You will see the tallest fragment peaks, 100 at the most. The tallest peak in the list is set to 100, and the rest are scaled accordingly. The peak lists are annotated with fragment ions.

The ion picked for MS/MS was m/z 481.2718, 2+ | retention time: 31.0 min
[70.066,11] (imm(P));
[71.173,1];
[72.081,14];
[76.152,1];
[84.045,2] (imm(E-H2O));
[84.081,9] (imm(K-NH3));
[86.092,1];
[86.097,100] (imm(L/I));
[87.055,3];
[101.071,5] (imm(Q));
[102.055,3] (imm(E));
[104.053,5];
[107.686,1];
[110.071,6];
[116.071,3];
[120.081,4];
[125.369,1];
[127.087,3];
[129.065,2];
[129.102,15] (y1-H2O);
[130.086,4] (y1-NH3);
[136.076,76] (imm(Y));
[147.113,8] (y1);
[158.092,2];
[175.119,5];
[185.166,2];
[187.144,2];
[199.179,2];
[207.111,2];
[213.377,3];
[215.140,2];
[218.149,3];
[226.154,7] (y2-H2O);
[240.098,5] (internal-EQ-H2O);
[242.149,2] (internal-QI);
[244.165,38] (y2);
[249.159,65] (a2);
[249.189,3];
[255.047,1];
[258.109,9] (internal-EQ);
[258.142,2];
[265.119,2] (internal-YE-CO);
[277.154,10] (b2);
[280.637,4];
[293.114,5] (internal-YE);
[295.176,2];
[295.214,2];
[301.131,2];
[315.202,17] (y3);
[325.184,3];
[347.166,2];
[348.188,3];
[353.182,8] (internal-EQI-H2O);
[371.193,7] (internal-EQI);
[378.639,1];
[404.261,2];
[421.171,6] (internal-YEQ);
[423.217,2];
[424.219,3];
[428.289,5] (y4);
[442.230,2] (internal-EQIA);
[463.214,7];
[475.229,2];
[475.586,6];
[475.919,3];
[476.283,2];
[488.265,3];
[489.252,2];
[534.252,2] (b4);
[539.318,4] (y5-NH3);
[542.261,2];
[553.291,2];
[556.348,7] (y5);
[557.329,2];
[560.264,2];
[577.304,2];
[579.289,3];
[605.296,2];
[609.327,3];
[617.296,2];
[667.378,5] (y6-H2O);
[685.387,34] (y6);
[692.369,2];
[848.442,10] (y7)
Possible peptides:
1. LYEQIAPK	0.99
Modified residues: none
Chemical formula: C45H72N10O13
Mass error: +1.1 ppm
Intensity explained: 77%
Bond coverage: 7 of 7
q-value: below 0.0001
Residues the ladder does not order: none

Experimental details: Species: Maribacter sp. MAR_2009_72. Cells pelleted, bead-beating lysis, short SDS-PAGE run, in-gel trypsin digestion, C18 desalting; EASY-nLC 1200 with self-packed C18 column, 85 min gradient, Q Exactive HF data-dependent top 15 acquisition, label-free quantification. Conditions of this sample: strain: MAR_2009_72 (DSM 29384); material: cells; medium: HaHa_100V with 0.3 g/L casamino acids; treatment: galactose; dose: 2 g/L; time: harvest at OD600 0.25. Proteolysis was carried out with trypsin. Instrument: Q Exactive HF; fragmentation: HCD.